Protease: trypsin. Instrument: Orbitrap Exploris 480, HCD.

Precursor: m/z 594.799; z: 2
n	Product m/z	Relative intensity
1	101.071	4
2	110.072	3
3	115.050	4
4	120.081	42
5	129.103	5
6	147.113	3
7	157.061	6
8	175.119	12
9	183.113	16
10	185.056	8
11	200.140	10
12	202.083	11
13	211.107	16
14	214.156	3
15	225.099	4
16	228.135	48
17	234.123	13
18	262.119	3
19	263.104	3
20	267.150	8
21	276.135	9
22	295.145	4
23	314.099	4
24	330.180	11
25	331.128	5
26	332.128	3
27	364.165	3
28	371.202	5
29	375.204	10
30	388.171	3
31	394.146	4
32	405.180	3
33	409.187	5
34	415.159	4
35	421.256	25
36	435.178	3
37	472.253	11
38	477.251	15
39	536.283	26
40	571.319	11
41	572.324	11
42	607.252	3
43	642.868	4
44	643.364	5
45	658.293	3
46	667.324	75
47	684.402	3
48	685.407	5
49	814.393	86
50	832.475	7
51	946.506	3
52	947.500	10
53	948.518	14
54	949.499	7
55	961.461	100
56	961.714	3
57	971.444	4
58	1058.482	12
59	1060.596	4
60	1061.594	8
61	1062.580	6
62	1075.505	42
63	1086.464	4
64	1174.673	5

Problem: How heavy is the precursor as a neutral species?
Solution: Multiplying (m/z − 1.00728) by 2 gives a neutral mass of 1187.583 Da.

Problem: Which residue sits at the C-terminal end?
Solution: Arginine (R).

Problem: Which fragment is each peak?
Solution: 175.119 -> y1+, 421.256 -> y3+, 536.283 -> y4+, 667.324 -> y5+, 814.393 -> y6+, 961.461 -> y7+, 1075.505 -> y8+, 228.135 -> b2+, 375.204 -> b3+, 1058.482 -> y8-NH3+, 211.107 -> b2-NH3+, 200.140 -> a2+, 234.123 -> int NF-CO, 262.119 -> int NF, 263.104 -> int DF, 267.150 -> int FF-CO, 295.145 -> int FF, 394.146 -> int FMD, 409.187 -> int NFF, 120.081 -> Imm-F

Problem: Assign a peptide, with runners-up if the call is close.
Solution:
  INFFMDFVR: 99%
Likely interfering peptide: SNEFQLIDFLVTHSK, charge 3, m/z 593.31; its peaks: 147.113 -> y1+, 202.083 -> b2+, 371.202 -> y3+, 472.253 -> y4+, 571.319 -> y5+, 684.402 -> y6+, 946.506 -> y8+